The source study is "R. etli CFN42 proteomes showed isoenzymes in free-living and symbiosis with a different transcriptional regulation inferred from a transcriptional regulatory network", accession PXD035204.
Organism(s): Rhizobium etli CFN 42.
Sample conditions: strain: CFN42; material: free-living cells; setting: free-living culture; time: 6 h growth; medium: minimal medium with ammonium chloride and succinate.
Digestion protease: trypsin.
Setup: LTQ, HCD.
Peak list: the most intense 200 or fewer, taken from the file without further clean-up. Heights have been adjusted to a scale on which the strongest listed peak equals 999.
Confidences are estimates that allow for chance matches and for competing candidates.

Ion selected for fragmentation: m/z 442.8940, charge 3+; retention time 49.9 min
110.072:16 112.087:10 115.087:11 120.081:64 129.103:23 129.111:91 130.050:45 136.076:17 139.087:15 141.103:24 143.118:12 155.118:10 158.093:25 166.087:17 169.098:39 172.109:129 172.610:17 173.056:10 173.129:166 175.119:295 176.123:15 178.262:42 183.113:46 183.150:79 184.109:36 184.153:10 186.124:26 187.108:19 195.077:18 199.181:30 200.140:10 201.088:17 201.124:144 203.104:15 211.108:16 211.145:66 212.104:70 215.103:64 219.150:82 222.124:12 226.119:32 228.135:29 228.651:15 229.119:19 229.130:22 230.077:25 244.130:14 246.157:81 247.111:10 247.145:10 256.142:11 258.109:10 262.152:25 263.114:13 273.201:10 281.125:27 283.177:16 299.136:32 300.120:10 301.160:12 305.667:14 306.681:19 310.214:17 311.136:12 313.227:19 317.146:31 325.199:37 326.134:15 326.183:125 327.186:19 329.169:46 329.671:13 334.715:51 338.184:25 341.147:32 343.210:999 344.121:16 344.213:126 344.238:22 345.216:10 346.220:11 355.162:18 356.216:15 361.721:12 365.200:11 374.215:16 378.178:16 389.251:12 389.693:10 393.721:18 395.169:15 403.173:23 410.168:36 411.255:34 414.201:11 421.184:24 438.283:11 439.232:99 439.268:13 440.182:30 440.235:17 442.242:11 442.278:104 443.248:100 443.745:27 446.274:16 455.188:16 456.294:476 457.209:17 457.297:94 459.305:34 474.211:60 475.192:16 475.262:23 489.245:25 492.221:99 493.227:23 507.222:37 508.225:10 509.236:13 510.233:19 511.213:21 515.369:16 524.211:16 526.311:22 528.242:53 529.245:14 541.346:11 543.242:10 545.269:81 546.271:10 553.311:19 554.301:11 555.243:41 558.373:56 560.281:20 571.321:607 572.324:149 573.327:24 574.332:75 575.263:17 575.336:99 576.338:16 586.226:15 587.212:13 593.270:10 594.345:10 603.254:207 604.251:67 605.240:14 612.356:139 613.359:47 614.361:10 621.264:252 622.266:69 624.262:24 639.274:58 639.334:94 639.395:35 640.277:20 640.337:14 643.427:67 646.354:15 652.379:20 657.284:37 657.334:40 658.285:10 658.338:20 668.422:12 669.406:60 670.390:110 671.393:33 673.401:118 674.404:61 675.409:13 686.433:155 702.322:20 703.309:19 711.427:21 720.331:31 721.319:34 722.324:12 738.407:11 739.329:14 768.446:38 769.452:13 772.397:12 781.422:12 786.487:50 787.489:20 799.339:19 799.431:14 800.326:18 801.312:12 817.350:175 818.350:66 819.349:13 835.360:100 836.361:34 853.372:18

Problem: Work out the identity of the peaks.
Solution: 175.119 y1, 246.157 y2, 343.210 y3, 172.109 y3^2+, 456.294 y4, 228.651 y4^2+, 571.321 y5, 670.390 y6, 799.431 y7, 212.104 b2, 299.136 b3, 457.209 b5, 528.242 b6, 657.284 b7, 158.093 y1-NH3, 229.130 y2-NH3, 325.199 y3-H2O, 326.183 y3-NH3, 438.283 y4-H2O, 439.268 y4-NH3, 553.311 y5-H2O, 652.379 y6-H2O, 781.422 y7-H2O, 195.077 b2-NH3, 281.125 b3-H2O, 440.182 b5-NH3, 510.233 b6-H2O, 511.213 b6-NH3, 639.274 b7-H2O, 739.329 b8-NH3, 853.372 b9-H2O, 184.109 a2, 141.103 int(PA-CO), 169.098 int(PA), 183.150 int(IP-CO), 187.108 int(VD-CO), 201.088 int(AE), 201.124 int(EV-CO), 211.108 int(EV-H2O), 211.145 int(IP), 215.103 int(VD), 229.119 int(EV), 258.109 int(GAE), 317.146 int(STGA), 414.201 int(PSTGA), 543.242 int(PSTGAE), 112.087 immonium R-NH3, 172.610 y3^2+ isotope, 176.123 y1 isotope, 184.153 int(IP-CO) isotope, 327.186 y3-NH3 isotope, 344.213 y3 isotope, 345.216 y3 2nd isotope, 457.297 y4 isotope, 529.245 b6 isotope, 572.324 y5 isotope, 573.327 y5 2nd isotope, 640.277 b7-H2O isotope, 658.285 b7 isotope, 671.393 y6 isotope

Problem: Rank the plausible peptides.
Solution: NPSTGAEVDIPAR (prob. 99%)

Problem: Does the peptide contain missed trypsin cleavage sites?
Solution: Count: 0.

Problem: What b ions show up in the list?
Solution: b2, b3, b5, b6 and b7.

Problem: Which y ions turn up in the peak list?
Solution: y1, y2, y3, y4, y5, y6 and y7.

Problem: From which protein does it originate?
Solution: Bacterial nucleoid DNA-binding protein (hrm, Q2K9U4), residues 62 to 74.